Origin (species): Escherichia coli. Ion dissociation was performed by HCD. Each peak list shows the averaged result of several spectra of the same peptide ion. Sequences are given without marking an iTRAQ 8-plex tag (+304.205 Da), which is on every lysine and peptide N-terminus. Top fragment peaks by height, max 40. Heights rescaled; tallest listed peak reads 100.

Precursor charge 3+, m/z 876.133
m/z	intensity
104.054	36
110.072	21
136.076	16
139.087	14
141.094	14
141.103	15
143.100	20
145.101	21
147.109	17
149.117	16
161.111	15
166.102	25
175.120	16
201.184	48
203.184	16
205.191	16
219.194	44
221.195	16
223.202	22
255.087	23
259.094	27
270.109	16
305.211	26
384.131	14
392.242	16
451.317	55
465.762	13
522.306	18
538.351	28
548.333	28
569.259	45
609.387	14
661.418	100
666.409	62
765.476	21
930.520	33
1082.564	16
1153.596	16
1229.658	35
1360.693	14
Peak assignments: 451.317 is y1+; 538.351 is y2+; 609.387 is y3+; 666.409 is y4+; 765.476 is y5+; 1082.564 is y8+; 1153.596 is y9+; 392.242 is b1+; 548.333 is b3+; 661.418 is b4+; 930.520 is b7+; 1229.658 is b10+; 1360.693 is b11+; 270.109 is internal-PDG; 569.259 is internal-PDGLAD; 104.054 is M immonium; 305.211 is tag ion
Top candidate: SVGLPDGLADMLADSDVGASK
Certainty: 99%
Modified residues: only the fixed ones; Formula: C98[13C]14H188N28[15N]2O39S; Theoretical neutral mass: 2625.3781 Da; Explained intensity: 55%; Bond coverage: 13 of 20; Source protein: Quinone oxidoreductase 2 (qorB, P39315); Location: 233-253